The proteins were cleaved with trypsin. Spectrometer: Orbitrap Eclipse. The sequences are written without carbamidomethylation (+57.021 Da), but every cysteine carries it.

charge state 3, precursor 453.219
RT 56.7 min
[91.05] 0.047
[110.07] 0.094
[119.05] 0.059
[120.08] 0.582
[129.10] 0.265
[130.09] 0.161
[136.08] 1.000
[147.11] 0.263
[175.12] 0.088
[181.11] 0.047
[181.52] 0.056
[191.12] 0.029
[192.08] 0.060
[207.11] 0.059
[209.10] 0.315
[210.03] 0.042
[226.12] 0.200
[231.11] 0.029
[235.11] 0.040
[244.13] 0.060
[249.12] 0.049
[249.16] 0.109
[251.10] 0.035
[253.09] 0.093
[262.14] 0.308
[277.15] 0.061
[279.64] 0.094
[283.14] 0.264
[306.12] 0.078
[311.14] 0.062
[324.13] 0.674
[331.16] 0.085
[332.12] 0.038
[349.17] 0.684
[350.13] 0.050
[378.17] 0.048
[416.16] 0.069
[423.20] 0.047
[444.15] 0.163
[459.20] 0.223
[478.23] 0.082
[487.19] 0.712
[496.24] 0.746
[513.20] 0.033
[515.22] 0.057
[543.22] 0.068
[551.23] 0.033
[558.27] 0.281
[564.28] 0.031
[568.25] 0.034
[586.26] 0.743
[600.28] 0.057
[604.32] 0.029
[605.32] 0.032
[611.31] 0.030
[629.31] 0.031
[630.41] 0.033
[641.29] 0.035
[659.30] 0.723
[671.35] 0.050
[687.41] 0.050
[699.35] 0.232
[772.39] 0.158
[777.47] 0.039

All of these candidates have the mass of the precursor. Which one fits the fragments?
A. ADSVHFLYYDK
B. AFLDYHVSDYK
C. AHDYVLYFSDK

Best fit: C
Series b and y, matched ions: 2 for A, 2 for B and 11 for C.

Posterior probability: 0.99
Marked peaks:
mz,ion
136.08,Imm-Y
496.24,y4
586.26,b5
659.30,y5
487.19,b4
349.17,y3
324.13,b3
120.08,Imm-F
209.10,b2
262.14,y2
558.27,a5
129.10,y1-H2O
283.14,int YF-CO
147.11,y1
699.35,b6
459.20,a4
130.09,y1-NH3
772.39,y6
249.16,int LY-CO
110.07,Imm-H
253.09,int HD
331.16,y3-H2O
478.23,y4-H2O
306.12,b3-H2O
416.16,int HDY
311.14,int YF
277.15,int LY
244.13,y2-H2O
207.11,int FS-CO
515.22,int HDYV
671.35,a6
350.13,int FSD
181.11,a2
235.11,int FS
332.12,int FSD-H2O
641.29,y5-H2O
568.25,b5-H2O
513.20,int YFSD